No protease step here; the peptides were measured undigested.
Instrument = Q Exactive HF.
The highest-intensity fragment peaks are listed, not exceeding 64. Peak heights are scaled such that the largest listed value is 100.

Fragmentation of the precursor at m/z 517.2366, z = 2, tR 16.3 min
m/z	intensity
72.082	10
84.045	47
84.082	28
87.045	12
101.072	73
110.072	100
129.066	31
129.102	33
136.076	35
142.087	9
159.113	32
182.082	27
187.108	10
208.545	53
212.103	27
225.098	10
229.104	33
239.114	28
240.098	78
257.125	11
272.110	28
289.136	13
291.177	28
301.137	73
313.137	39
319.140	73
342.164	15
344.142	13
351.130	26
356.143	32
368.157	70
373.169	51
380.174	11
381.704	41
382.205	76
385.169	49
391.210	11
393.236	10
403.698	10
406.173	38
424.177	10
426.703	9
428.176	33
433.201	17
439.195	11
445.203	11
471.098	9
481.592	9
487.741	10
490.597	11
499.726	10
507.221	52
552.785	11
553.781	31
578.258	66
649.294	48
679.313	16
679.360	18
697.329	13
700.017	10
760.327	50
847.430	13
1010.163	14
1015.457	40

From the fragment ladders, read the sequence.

The precursor at m/z 517.2366 with charge 2+ has a neutral mass of 1032.459 Da.

y ladder, read from the C-terminal end, beginning with water plus a proton (19.018):
y1 182.082: +163.064 = Y
y2 319.140: +137.058 = H
y3 406.173: +87.033 = S
y4 507.221: +101.048 = T
y5 578.258: +71.037 = A
y6 649.294: +71.036 = A
From the end of the y ladder to the whole peptide (MH+): 384.17 = a gap (residues unknown)

The steps fix [384.17 Da]AATSHY, where a mass stands for residues that they leave open.

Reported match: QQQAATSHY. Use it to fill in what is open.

- QQQ: calculated 384.176, observed 384.17
Peptide mass: 1032.462 Da (calculated).

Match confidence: 0.99
Fragment ions:
Imm-Q-NH3 84.05
a1 101.07
Imm-H 110.07
Imm-Y 136.08
y1 182.08
SH internal 225.10
b2-H2O 239.11
b2-NH3 240.10
b2 257.13
y2 319.14
b3-NH3 368.16
y7-H2O 2+ 380.17
y3 406.17
b8 2+ 426.70
b4-NH3 439.20
y4 507.22
y5 578.26
y6 649.29
b7-H2O 697.33
y7-NH3 760.33